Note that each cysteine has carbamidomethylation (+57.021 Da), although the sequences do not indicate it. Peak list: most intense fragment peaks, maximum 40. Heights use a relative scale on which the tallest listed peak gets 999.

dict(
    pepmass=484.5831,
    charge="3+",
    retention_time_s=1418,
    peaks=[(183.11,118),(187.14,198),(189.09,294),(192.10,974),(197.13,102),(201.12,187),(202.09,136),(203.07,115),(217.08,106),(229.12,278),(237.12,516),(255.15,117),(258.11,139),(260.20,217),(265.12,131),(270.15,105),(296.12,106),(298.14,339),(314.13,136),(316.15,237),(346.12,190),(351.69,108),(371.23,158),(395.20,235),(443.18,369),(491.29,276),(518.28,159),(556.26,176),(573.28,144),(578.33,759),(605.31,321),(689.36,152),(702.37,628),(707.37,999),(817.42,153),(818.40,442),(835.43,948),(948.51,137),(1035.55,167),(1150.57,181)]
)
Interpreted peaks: 491.29 y4, 578.33 y5 +S, 707.37 y6 +E, 835.43 y7 +Q, 948.51 y8 +L, 1150.57 y10 +DS, 189.09 b2 +ST, 689.36 y6-H2O, 817.42 y7-H2O, 818.40 y7-NH3, 183.11 internal SL-H2O, 201.12 internal SL, 203.07 internal DS, 217.08 internal ES, 229.12 internal LD, 258.11 internal QE, 298.14 internal LDS-H2O, 316.15 internal LDS
Hits:
1. STLDSLQESSTKR - confident, 99%
PTMs: none
Elemental formula: C58H102N18O25
Theoretical neutral mass: 1450.7264 Da
Error: +0.8 ppm
Matched intensity: 52%
Backbone bonds with an ion: 7 of 12
Species: Leishmania mexicana
Measured neutral mass: 1450.727 Da
Stretches of unproven order: S1-T2, D4-S5, S10-R13

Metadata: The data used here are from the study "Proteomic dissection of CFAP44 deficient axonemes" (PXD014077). The origin of the sample is Leishmania mexicana MHOM/GT/2001/U1103. The enzyme used for digestion was trypsin. The measurements used Q Exactive as the mass spectrometer and HCD for fragmentation.